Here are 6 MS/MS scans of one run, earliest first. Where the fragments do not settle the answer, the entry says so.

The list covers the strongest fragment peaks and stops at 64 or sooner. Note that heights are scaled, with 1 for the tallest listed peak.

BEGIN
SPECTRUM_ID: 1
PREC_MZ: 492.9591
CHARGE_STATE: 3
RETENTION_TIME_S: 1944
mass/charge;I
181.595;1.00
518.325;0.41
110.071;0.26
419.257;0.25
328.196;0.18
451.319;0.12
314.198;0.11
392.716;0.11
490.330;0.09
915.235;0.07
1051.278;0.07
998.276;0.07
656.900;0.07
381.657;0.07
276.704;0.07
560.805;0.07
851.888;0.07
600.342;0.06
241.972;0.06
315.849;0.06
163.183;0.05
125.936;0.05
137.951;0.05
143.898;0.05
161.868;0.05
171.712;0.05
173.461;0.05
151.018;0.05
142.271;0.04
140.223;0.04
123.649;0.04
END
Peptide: (+304.21)-NVHELEK(+304.21)
Confidence: more likely than not
Fragment annotation: {"b2+": 518.325, "Imm-H": 110.071, "b1+": 419.257, "b3++": 328.196, "y1+": 451.319, "b4++": 392.716, "a2+": 490.330}

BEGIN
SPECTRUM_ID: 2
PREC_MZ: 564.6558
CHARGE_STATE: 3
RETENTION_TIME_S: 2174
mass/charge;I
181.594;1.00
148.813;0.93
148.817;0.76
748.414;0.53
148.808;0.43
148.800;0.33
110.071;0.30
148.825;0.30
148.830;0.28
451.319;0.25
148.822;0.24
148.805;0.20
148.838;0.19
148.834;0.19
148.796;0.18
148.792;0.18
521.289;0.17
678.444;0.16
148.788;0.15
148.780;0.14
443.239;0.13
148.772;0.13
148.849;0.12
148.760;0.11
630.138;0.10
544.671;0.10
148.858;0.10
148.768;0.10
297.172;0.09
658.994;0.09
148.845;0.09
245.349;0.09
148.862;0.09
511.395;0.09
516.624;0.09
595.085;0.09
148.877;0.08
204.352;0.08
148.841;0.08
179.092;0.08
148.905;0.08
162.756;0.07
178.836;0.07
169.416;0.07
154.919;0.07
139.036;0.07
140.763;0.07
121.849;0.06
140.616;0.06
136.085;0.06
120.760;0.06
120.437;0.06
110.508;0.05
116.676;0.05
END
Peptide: (+304.21)-TDLNHENLK(+304.21)
Confidence: more likely than not
Fragment annotation: {"b4+": 748.414, "Imm-H": 110.071, "y1+": 451.319, "b2+": 521.289, "y3+": 678.444, "b5++": 443.239}

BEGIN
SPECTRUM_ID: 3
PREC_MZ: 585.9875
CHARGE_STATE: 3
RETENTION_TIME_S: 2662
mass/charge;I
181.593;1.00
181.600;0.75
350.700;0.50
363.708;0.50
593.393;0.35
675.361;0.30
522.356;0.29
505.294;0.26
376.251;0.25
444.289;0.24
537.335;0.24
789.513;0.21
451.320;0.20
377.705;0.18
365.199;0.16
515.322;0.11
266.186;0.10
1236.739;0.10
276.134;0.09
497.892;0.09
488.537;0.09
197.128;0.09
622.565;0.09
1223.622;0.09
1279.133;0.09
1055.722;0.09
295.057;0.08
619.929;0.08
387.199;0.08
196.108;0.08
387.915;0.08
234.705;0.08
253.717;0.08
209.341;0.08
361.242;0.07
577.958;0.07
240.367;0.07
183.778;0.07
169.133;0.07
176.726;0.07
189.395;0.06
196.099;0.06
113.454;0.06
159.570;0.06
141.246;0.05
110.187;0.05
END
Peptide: unidentified

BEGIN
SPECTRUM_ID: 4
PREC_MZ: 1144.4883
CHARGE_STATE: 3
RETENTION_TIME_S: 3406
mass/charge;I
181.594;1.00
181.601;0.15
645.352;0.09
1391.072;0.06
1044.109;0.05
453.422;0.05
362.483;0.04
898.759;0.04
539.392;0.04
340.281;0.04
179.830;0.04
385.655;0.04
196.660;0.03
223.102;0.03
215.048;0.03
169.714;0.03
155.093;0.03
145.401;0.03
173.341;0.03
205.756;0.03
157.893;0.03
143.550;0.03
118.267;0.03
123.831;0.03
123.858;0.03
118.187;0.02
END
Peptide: not identified

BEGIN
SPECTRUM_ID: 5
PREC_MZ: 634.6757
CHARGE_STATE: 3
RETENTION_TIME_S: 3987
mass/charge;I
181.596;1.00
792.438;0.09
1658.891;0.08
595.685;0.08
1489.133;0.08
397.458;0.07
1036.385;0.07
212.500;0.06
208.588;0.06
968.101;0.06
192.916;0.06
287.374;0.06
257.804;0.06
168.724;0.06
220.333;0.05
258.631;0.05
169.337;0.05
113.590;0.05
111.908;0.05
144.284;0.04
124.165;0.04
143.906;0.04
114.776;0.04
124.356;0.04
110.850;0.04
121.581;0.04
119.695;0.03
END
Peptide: unidentified

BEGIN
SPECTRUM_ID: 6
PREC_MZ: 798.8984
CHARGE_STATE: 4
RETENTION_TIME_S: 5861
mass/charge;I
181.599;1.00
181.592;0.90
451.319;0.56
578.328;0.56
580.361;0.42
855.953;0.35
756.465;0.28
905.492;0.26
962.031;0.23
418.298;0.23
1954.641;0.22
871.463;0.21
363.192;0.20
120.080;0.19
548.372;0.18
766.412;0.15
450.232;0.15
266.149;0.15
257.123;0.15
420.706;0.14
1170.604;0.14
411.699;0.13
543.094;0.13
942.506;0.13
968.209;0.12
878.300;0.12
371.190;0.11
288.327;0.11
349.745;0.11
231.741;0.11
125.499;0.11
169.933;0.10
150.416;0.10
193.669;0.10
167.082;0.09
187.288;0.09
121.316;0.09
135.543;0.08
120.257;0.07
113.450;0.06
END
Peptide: none found

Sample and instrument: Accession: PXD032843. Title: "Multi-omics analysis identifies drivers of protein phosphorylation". The material is from Mus musculus. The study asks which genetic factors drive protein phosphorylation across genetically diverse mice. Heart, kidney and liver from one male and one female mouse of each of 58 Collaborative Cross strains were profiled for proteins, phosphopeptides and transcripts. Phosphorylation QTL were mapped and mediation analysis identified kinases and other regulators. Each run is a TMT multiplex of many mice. Sample details: strain: Collaborative Cross strains (mixed in multiplex); material: heart; treatment: fasted 6 hours; extract: Fe-NTA phosphopeptide enrichment; multiplexed samples: male and female mice of 58 Collaborative Cross strains plus pooled reference. The protein sample was treated with trypsin for digestion. Ion dissociation was performed by HCD.